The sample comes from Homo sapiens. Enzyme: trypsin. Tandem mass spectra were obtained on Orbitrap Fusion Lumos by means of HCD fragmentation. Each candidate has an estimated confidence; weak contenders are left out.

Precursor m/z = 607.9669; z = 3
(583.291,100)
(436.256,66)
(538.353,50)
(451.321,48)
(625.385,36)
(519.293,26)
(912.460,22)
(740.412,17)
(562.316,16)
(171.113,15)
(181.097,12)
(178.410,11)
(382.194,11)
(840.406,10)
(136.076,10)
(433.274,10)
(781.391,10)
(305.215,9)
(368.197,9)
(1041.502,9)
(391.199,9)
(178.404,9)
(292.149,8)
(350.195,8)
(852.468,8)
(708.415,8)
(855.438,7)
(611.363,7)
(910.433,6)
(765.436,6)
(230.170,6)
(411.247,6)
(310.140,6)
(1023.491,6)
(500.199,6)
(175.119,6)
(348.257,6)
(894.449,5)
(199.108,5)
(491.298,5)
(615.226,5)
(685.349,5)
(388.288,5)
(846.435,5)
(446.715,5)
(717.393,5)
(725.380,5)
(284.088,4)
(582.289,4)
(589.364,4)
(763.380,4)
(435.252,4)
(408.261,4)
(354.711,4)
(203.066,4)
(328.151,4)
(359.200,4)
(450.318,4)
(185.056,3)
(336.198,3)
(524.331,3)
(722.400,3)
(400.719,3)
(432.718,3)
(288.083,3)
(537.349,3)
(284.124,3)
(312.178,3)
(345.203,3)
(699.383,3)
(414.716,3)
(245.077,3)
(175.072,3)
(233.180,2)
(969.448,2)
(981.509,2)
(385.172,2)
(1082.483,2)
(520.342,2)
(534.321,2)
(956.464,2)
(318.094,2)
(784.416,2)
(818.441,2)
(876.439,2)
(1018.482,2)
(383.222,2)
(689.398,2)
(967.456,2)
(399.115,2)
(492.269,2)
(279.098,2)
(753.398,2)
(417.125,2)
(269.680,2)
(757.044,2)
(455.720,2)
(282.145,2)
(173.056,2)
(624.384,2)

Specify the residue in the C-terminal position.
K = lysine.

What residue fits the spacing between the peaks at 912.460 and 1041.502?
A residue mass of 129.043, that of glutamate (E), matches the observed gap of 129.042.

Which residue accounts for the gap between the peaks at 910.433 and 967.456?
It works out to 57.023, which fits glycine (G) (residue mass 57.021).

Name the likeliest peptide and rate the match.
1. [TMTpro]-MM[Oxidation]PTEGDDSSK[TMTpro] 0.98

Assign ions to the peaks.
[(171.11, "internal PT-CO"), (173.06, "internal GD"), (175.07, "internal SS"), (181.10, "internal PT-H2O"), (185.06, "internal DS-H2O"), (199.11, "internal PT"), (203.07, "internal DS"), (269.68, "y2²⁺"), (288.08, "internal GDD"), (305.22, "tag ion"), (310.14, "internal PTE-H2O"), (318.09, "internal DDS"), (328.15, "internal PTE"), (385.17, "internal PTEG"), (408.26, "a1"), (417.13, "internal EGDD"), (436.26, "b1"), (451.32, "y1"), (500.20, "internal PTEGD"), (519.29, "b2-CH4SO"), (520.34, "y2-H2O"), (538.35, "y2"), (583.29, "b2"), (615.23, "internal PTEGDD"), (625.39, "y3"), (717.39, "b4-CH4SO"), (722.40, "y4-H2O"), (740.41, "y4"), (753.40, "a4"), (763.38, "b4-H2O"), (781.39, "b4"), (846.44, "b5-CH4SO"), (855.44, "y5"), (894.45, "y6-H2O"), (910.43, "b5"), (912.46, "y6"), (967.46, "b6"), (1018.48, "b7-CH4SO"), (1023.49, "y7-H2O"), (1041.50, "y7"), (1082.48, "b7")]

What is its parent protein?
Ubiquitin carboxyl-terminal hydrolase 7 (USP7, Q93009), residues 244 to 254.